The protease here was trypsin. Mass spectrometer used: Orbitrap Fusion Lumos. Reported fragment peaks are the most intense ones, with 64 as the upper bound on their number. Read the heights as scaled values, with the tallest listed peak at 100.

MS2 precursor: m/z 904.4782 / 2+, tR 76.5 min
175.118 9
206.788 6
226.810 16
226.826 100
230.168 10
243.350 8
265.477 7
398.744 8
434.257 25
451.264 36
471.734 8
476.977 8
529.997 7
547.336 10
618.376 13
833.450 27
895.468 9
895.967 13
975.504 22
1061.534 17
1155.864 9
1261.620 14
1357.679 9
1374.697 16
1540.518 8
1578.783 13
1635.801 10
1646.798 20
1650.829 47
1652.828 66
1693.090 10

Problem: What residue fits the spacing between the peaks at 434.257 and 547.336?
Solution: With a residue mass of 113.084, leucine or isoleucine (L/I) matches the gap of 113.079.

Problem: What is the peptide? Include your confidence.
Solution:
1. [+304.2071]-ELAENNPLGDYLR	0.99

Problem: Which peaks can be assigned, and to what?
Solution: 175.118 y1; 451.264 y3; 833.450 y7; 1061.534 y9; 1261.620 y11; 1374.697 y12; 434.257 b1; 547.336 b2; 618.376 b3; 975.504 b6; 1357.679 b10; 895.468 parent-H2O++; 895.967 parent-NH3++

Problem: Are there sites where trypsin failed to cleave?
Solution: It has none.

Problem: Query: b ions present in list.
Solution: b1, b2, b3, b6 and b10.

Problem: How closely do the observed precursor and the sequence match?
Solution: The error is -1.0 ppm, given a calculated m/z of 904.4791.

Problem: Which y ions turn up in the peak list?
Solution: y1, y3, y7, y9, y11 and y12.